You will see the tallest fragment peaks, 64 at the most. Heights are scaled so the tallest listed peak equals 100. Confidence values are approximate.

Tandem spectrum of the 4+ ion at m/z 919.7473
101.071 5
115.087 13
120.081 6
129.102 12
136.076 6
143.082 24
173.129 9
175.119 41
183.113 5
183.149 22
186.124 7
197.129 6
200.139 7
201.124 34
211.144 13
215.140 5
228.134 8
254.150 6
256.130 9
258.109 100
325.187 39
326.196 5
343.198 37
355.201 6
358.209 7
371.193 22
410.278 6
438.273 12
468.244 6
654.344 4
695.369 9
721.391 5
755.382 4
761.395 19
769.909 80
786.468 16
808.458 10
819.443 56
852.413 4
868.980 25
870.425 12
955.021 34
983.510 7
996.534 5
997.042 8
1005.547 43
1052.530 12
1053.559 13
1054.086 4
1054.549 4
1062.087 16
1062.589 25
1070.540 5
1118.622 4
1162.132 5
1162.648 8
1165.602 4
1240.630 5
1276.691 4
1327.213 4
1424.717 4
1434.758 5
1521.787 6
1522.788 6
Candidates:
- AADIPINISETDLSLLTATVVPPSGREEPC[Carbamidomethyl]LLKR (confident, 99%)
Theoretical neutral mass: 3674.9553 Da | Matched intensity: 82% | Bonds covered: 16 of 33 | Organism: Homo sapiens | Measured neutral mass: 3674.960 Da
What each peak is: 175.119 y1; 786.468 y6; 721.391 y12²⁺; 769.909 y13²⁺; 819.443 y14²⁺; 868.980 y15²⁺; 955.021 y17²⁺; 1005.547 y18²⁺; 1062.087 y19²⁺; 1118.622 y20²⁺; 1434.758 y26²⁺; 143.082 b2; 258.109 b3; 371.193 b4; 468.244 b5; 695.369 b7; 808.458 b8; 200.139 y3-NH3²⁺; 1521.787 y13-NH3; 761.395 y13-NH3²⁺; 996.534 y18-H2O²⁺; 997.042 y18-NH3²⁺; 115.087 a2; 343.198 a4; 173.129 internal IS-CO; 183.113 internal IS-H2O; 183.149 internal IP-CO; 197.129 internal VP; 201.124 internal IS; 211.144 internal IP; 215.140 internal LT; 228.134 internal IN; 325.187 internal PIN; 438.273 internal IPIN; 654.344 internal PINISE; 1062.589 y19²⁺ 13C; 1522.788 y13-NH3 13C

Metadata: Material from Homo sapiens was analysed. Experimental condition: material: peripheral blood mononuclear cells; treatment: untreated control; extract: nuclear proteins; method: Q Exactive LC-MS/MS. Fragmentation method: HCD.